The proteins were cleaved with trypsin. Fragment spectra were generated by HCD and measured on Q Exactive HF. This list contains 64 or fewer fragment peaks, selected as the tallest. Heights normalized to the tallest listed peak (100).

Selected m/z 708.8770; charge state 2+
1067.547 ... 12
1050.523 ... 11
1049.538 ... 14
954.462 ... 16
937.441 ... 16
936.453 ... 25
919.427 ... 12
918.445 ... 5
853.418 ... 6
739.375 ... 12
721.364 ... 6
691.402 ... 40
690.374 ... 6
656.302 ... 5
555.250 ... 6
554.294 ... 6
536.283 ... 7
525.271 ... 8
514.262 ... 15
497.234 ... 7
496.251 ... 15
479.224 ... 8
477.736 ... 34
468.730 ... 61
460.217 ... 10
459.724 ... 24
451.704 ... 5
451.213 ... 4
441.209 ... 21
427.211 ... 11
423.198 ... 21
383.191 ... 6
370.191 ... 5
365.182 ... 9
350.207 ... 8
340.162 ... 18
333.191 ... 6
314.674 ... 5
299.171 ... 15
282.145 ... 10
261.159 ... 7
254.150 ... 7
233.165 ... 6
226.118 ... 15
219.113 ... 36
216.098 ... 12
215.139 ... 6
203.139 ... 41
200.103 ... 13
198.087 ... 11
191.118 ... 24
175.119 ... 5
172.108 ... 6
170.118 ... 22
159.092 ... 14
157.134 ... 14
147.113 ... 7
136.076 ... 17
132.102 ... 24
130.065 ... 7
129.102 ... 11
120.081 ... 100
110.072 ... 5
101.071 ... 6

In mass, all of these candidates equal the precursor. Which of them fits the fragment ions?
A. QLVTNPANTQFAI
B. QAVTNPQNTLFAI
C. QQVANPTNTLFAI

B fits best.

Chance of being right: 99%
Ion assignments:
120.081 → Imm-F
203.139 → y2
219.113 → internal FA
936.453 → b9-H2O
132.102 → y1
191.118 → internal FA-CO
441.209 → internal TNPQ
340.162 → internal NPQ
954.462 → b9
937.441 → b9-NH3
496.251 → b5-H2O
226.118 → internal PQ
514.262 → b5
299.171 → b3
1049.538 → b10-H2O
200.103 → b2
216.098 → internal TN
739.375 → b7
1067.547 → b10
1050.523 → b10-NH3
198.087 → internal TN-H2O
282.145 → b3-NH3
350.207 → y3
261.159 → internal LF
497.234 → b5-NH3
101.071 → a1
554.294 → internal PQNTL
172.108 → a2
233.165 → internal LF-CO
215.139 → internal TL
721.364 → b7-H2O
853.418 → b8
383.191 → b4-NH3